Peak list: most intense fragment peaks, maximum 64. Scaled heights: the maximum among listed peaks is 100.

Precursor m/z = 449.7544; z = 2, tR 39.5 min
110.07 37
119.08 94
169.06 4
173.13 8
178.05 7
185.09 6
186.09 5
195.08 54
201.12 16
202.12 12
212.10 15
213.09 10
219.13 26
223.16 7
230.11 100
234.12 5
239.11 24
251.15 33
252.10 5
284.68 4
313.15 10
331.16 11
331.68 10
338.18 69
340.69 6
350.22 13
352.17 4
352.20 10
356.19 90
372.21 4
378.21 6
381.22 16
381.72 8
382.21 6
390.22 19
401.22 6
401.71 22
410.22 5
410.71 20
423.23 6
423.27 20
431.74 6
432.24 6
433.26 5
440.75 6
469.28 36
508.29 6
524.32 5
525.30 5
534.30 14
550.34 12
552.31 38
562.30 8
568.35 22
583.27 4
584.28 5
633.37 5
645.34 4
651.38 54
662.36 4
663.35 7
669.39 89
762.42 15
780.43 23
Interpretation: TQTVIHTV, probability 0.99
Modifications: none
Formula: C39H67N11O13
Mass error: +2.5 ppm
Intensity explained: 65%
Measured neutral mass: 897.494 Da
Order taken from the database: T1-Q2, T7-V8
Peak labels: 230.11 = b2+, 356.19 = y3+, 669.39 = y6+, 338.18 = y3-H2O+, 651.38 = y6-H2O+, 110.07 = imm. H, 469.28 = y4+, 251.15 = internal IH, 219.13 = y2+, 239.11 = internal HT, 780.43 = y7-NH3+, 568.35 = y5+, 390.22 = y7-H2O++, 201.12 = y2-H2O+, 212.10 = b2-H2O+, 350.22 = internal VIH, 202.12 = a2+, 550.34 = y5-H2O+, 331.16 = b3+, 213.09 = b2-NH3+, 331.68 = b6-H2O++, 313.15 = b3-H2O+, 352.20 = internal IHT, 663.35 = b6-NH3+, 223.16 = internal IH-CO, 440.75 = prec-H2O++, 382.21 = b7-H2O++, 340.69 = b6++, 525.30 = b5-H2O+, 662.36 = b6-H2O+, 284.68 = y5++

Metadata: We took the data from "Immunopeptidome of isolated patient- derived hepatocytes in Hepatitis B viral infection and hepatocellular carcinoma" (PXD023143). The sample under study is from Homo sapiens. Recorded for this sample: extract: HLA-I bound peptides (immunoprecipitation). The peptides went into the measurement without being digested by a protease. MS2 spectra: HCD, acquired on Orbitrap Fusion Lumos.